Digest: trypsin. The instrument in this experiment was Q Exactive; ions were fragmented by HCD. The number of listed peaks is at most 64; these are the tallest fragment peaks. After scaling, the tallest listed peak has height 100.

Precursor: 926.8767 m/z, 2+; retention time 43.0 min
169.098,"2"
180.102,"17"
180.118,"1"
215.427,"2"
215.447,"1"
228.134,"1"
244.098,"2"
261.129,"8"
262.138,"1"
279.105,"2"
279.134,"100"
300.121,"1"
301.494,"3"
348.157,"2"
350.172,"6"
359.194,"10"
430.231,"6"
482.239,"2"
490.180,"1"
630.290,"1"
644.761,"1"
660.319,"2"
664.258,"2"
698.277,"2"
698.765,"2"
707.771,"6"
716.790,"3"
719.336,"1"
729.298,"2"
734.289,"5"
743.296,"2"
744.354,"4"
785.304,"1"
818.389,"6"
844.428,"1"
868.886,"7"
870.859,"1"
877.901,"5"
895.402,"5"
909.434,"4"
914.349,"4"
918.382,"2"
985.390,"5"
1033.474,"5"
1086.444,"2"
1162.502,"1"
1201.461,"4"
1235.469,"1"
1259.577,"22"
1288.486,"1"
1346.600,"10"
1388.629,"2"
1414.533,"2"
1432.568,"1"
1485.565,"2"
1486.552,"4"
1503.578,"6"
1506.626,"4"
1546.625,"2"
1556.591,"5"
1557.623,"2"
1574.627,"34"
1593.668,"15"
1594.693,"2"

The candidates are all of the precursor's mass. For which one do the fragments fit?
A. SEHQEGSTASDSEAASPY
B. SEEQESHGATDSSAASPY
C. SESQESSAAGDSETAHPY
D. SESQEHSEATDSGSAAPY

D

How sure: 0.99
Matched peaks: y2+ +PY at 279.134; y3+ +A at 350.172; b6+ at 698.277; b7+ +S at 785.304; b8+ +E at 914.349; b9+ +A at 985.390; b10+ +T at 1086.444; b11+ +D at 1201.461; b12+ +S at 1288.486; b12++ at 644.761; b14+ +GS at 1432.568; b14++ at 716.790; b15+ +A at 1503.578; b16+ +A at 1574.627; b13-H2O++ at 664.258; b14-H2O+ at 1414.533; b14-H2O++ at 707.771; b15-H2O+ at 1485.565; b15-NH3+ at 1486.552; b15-H2O++ at 743.296; b16-H2O+ at 1556.591; b16-NH3+ at 1557.623; a16+ at 1546.625; parent-NH3++ at 918.382; int AP at 169.098